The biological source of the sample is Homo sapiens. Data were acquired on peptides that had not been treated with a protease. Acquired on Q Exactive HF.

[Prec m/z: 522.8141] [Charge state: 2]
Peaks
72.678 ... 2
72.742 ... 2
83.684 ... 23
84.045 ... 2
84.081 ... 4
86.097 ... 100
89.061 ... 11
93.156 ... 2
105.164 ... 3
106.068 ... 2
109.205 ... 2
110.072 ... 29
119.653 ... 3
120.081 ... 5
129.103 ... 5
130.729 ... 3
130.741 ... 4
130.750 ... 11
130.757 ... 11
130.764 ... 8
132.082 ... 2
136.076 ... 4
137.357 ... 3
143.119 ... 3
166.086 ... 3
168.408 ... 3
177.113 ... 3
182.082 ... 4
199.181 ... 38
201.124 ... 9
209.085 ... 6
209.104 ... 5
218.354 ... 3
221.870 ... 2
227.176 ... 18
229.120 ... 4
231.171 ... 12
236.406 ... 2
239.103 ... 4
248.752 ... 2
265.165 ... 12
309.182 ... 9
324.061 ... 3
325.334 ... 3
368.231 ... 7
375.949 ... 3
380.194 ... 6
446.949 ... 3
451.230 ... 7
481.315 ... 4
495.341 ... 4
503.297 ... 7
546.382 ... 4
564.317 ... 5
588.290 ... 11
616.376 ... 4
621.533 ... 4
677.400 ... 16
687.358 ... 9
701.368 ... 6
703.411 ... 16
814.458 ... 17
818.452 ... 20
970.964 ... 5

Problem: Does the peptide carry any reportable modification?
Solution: No, there is none to report.

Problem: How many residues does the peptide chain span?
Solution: Residues: 9.

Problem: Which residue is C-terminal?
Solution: It is leucine or isoleucine (L/I).

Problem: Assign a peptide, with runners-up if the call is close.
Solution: ILAHEIHVL
P(correct): 98%

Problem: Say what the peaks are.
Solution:
86.10: immonium L/I
199.18: a2
110.07: immonium H
818.45: y7
227.18: b2
814.46: b7
677.40: b6
231.17: y2
368.23: y3
451.23: int(LAHE)
380.19: int(HEI)
564.32: b5
209.10: int(AH)
481.32: y4
84.05: immonium E-H2O

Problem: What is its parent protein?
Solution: Serum paraoxonase/arylesterase 2 (PON2, Q15165), residues 239 to 247.